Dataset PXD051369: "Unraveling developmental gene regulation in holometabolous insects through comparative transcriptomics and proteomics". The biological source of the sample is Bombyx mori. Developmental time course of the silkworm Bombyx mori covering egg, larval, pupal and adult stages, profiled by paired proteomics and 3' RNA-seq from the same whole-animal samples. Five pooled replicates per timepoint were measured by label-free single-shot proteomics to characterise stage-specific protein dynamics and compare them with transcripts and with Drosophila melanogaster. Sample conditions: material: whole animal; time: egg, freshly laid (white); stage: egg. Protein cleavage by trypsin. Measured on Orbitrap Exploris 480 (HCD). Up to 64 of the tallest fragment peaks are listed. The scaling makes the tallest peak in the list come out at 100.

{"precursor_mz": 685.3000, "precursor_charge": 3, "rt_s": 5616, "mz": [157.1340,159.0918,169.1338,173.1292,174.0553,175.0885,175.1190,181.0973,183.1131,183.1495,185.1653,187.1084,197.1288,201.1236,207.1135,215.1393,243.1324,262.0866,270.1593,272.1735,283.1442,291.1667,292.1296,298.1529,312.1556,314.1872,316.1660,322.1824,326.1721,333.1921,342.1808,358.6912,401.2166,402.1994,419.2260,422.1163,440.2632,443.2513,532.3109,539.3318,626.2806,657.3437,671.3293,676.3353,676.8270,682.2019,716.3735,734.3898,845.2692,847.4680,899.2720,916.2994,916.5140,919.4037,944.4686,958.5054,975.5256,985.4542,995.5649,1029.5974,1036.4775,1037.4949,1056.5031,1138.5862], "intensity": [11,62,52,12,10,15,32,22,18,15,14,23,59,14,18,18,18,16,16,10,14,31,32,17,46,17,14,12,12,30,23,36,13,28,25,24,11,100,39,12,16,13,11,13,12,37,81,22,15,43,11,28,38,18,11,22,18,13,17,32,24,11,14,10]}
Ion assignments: 291.1667 = y3 +GSK; 419.2260 = y4 +Q; 532.3109 = y5 +L; 734.3898 = y6 +W[Oxidation]; 847.4680 = y7 +L; 975.5256 = y8 +Q; 1138.5862 = y9 +Y; 262.0866 = b2 +M[Oxidation]N; 422.1163 = b3 +C[Carbamidomethyl]; 682.2019 = b5 +ME; 845.2692 = b6 +Y; 916.2994 = b7 +A; 401.2166 = y4-H2O; 402.1994 = y4-NH3; 716.3735 = y6-H2O; 358.6912 = y6-H2O++; 958.5054 = y8-NH3; 899.2720 = b7-NH3; 159.0918 = W immonium
First choice: M[Oxidation]NC[Carbamidomethyl]MEYAYQLW[Oxidation]LQGSK
ID confidence: high
Elemental formula: C89H132N22O28S3
Precursor mass error: +1.9 ppm
Matched intensity: 37%
Residues the ladder does not order: M1-N2, M4-E5, G14-K16